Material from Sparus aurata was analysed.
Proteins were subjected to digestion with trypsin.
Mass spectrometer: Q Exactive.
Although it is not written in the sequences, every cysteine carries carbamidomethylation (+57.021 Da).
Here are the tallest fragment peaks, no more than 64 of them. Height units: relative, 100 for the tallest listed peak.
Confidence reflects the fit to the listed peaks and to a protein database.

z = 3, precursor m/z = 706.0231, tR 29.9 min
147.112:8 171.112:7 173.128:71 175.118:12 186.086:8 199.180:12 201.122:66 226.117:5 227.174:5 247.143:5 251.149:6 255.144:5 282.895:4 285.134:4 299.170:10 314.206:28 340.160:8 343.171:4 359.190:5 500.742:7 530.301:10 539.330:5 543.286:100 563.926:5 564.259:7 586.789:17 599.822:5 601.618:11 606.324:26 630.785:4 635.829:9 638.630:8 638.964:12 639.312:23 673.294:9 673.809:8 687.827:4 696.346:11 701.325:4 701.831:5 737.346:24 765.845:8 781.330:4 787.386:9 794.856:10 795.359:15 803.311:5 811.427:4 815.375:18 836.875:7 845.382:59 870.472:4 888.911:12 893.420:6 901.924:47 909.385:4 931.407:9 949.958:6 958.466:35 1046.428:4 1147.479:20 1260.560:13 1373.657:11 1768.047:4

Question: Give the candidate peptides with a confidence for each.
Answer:
- TVIITDKSEEDRADPSSPR	0.99

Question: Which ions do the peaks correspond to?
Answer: 175.118: y1, 543.286: y5, 500.742: y9++, 673.294: y12++, 737.346: y13++, 794.856: y14++, 845.382: y15++, 901.924: y16++, 601.618: y16+++, 958.466: y17++, 639.312: y17+++, 201.122: b2, 314.206: b3, 787.386: b14++, 255.144: y2-NH3, 836.875: y15-NH3++, 949.958: y17-NH3++, 173.128: a2, 199.180: internal II-CO, 227.174: internal II, 343.171: internal DRA, 795.359: y14++ 13C